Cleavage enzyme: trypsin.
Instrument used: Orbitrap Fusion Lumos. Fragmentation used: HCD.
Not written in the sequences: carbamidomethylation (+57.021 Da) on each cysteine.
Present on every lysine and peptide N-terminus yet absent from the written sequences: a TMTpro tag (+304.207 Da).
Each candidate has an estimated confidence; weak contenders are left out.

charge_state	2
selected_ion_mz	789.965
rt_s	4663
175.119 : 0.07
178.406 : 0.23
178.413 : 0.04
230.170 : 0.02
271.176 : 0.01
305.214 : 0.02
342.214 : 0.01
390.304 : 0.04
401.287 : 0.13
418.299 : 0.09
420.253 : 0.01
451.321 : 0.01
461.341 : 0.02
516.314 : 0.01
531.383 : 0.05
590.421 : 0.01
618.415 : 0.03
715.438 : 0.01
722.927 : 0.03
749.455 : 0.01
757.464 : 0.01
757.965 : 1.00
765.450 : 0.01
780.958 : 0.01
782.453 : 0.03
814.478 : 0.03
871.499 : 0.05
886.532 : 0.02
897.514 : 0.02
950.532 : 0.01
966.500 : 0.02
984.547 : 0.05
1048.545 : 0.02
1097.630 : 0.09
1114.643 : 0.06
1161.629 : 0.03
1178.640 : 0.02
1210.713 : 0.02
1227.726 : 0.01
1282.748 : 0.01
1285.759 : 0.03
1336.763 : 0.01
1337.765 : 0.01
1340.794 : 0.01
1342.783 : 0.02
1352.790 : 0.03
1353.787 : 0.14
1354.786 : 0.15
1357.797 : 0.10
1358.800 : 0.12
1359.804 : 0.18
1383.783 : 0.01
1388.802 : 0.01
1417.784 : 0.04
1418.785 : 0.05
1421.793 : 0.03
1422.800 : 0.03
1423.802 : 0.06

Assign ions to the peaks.
175.119 = y1+, 401.287 = y3+, 516.314 = y4+, 757.464 = y6+, 814.478 = y7+, 1048.545 = y9+, 1161.629 = y10+, 418.299 = b1+, 531.383 = b2+, 618.415 = b3+, 765.450 = b4+, 950.532 = b6+, 1178.640 = b8+, 271.176 = y2-NH3+, 897.514 = y8-CH4SO+, 984.547 = y9-CH4SO+, 1097.630 = y10-CH4SO+, 886.532 = b6-CH4SO+, 1114.643 = b8-CH4SO+, 1227.726 = b9-CH4SO+, 390.304 = a1+, 590.421 = a3+, 757.965 = p-CH4SO++, 780.958 = p-H2O++, 305.214 = cleaved tag

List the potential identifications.
LLSM[Oxidation]GQLDLLR, very strong

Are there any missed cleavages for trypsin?
There are none.